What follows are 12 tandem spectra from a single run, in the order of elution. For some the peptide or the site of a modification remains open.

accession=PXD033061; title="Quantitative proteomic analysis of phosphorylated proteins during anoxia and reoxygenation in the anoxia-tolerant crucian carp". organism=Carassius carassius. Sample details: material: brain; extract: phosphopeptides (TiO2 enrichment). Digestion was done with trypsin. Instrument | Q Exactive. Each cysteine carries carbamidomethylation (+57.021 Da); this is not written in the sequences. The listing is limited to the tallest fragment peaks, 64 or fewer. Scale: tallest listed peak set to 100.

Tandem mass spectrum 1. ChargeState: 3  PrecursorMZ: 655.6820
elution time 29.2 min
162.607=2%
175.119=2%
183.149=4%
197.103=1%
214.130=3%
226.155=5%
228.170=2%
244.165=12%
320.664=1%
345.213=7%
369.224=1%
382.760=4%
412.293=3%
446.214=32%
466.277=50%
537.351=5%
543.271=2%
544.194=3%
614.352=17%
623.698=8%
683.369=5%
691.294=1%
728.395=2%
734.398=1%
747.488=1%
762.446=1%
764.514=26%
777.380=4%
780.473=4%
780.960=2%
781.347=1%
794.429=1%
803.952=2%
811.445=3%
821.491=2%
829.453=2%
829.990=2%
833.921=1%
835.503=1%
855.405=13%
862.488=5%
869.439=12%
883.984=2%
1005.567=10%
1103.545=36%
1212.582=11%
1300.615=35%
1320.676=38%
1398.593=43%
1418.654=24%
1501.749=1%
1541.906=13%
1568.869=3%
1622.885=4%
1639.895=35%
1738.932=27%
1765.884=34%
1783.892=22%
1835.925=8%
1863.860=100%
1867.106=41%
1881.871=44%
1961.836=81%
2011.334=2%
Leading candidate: unassigned

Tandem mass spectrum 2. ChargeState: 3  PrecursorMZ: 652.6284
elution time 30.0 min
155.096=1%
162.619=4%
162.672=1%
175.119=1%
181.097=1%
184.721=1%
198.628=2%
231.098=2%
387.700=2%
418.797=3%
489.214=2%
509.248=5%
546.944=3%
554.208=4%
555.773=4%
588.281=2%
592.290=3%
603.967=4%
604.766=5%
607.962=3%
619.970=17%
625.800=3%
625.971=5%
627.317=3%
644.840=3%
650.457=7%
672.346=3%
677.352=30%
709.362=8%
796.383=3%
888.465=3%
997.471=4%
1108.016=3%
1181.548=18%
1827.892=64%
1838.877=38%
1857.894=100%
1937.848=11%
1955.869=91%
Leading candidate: [-17.0265]-QRRPSS[+79.9663]PSSNSSLGGYGR - favoured; [-17.0265]-QRRPS[+79.9663]SPSSNSSLGGYGR - outside chance
The peaks do not settle the modification site.
Peak annotations (first sequence): 175.119 (y1 +R), 509.248 (y5), 709.362 (y7 +SL), 796.383 (y8 +S), 997.471 (y10 +SN), 1181.548 (y12 +PS), 625.800 (y13-H3PO4²⁺), 677.352 (b6-H3PO4), 387.700 (b7-H3PO4²⁺), 619.970 (parent-H3PO4³⁺), 1955.869 (parent)

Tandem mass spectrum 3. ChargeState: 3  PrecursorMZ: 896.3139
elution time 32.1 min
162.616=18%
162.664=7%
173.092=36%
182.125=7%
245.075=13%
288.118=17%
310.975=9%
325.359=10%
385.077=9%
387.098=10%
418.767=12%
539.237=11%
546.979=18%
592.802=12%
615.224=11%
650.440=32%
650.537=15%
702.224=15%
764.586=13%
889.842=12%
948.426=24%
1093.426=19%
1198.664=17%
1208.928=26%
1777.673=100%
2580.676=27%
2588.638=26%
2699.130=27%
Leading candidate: TADEES[+79.9663]VT[+79.9663]EEEDDEGDEDQEKK - probable
Peak annotations: 948.426 (y8), 539.237 (y9²⁺ +E), 173.092 (b2 +TA), 288.118 (b3 +D), 1777.673 (y15-H3PO4), 1208.928 (y20-H3PO4²⁺), 615.224 (b6-H3PO4), 245.075 (internal DE)

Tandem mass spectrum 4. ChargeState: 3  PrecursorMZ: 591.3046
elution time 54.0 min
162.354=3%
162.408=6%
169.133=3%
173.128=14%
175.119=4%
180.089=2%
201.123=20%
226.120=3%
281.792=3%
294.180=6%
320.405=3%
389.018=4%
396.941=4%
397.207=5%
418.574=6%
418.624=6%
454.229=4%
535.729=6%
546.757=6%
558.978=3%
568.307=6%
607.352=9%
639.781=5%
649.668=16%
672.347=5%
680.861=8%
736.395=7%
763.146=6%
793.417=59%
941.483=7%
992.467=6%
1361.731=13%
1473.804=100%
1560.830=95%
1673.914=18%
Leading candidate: LSLS[+79.9663]QKEIGEANKFK - secure
Peak annotations: 294.180 (y2 +FK), 607.352 (y5 +ANK), 736.395 (y6 +E), 793.417 (y7 +G), 397.207 (y7²⁺), 201.123 (b2 +LS), 680.861 (y12-H3PO4²⁺), 1473.804 (y13-H3PO4), 1560.830 (y14-H3PO4), 173.128 (a2)

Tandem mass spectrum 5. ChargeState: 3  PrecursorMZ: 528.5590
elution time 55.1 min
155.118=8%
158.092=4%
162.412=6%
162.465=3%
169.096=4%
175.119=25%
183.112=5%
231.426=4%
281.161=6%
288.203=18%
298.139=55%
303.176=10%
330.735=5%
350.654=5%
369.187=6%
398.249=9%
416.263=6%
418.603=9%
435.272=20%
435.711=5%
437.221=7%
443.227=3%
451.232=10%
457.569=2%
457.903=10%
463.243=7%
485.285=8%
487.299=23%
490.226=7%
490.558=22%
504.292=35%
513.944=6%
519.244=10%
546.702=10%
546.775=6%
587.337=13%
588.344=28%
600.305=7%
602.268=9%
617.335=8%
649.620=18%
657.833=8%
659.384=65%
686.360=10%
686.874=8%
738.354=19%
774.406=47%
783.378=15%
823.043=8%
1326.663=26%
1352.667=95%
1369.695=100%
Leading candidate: IRQSDS[+79.9663]NTS[+79.9663]FLR - probable
Peak annotations: 175.119 (y1 +R), 288.203 (y2 +L), 435.272 (y3 +F), 602.268 (y4 +S[+79.9663]), 398.249 (b3 +IRQ), 485.285 (b4 +S), 600.305 (b5 +D), 158.092 (y1-NH3), 504.292 (y4-H3PO4), 303.176 (y5-H3PO4²⁺), 783.378 (b7-H3PO4)

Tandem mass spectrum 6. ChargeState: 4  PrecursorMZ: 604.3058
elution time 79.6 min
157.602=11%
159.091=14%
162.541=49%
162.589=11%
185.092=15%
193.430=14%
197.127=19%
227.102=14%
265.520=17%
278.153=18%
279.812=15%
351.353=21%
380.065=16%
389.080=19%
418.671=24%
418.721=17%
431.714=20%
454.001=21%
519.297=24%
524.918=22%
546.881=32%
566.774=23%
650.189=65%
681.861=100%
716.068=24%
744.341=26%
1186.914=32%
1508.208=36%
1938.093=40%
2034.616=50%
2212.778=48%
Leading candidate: unassigned

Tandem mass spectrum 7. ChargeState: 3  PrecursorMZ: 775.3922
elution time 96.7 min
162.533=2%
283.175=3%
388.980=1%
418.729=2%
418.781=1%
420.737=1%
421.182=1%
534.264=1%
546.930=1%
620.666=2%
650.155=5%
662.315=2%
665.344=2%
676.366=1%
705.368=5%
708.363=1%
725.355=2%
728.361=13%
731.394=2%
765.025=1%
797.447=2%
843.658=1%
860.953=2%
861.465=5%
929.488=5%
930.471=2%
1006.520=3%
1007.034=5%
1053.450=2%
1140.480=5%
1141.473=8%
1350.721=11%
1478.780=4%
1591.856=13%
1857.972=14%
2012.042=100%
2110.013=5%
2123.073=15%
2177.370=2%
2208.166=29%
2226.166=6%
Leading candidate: no reliable match

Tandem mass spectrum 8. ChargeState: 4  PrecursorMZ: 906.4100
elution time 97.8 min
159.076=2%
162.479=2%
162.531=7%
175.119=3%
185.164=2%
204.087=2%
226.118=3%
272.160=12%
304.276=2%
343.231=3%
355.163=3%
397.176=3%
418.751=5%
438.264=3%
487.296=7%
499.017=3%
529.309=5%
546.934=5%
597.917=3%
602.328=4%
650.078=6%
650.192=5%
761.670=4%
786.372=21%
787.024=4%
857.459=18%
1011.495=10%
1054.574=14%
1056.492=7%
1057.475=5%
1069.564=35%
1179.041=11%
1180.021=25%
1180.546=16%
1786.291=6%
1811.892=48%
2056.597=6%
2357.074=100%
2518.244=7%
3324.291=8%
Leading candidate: no reliable match

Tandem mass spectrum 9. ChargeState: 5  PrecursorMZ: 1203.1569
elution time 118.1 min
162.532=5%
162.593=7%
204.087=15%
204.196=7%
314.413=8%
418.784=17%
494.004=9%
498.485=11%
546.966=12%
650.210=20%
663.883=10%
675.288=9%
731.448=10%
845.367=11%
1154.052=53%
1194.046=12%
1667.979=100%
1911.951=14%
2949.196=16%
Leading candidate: unassigned

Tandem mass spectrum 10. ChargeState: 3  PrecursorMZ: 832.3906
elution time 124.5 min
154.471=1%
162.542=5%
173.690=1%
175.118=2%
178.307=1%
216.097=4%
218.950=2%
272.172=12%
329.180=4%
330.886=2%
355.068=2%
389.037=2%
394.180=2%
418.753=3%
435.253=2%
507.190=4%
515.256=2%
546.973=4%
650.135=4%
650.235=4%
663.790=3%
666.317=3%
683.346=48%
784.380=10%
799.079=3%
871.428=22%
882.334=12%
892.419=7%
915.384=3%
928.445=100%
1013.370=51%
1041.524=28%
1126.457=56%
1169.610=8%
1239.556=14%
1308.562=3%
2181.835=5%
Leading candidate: unidentified

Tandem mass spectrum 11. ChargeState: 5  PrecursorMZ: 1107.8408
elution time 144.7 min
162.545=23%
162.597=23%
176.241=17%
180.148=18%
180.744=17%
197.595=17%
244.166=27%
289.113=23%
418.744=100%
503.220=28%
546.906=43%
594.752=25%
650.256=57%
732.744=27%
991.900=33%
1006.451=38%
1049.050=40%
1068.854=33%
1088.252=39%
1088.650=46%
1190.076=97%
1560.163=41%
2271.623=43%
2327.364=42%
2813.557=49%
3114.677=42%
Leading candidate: no confident match

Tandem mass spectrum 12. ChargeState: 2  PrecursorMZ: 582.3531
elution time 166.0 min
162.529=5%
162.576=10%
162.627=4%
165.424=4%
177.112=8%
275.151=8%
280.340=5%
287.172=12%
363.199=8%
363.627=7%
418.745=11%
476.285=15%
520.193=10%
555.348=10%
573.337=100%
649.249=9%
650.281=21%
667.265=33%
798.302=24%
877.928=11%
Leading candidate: none found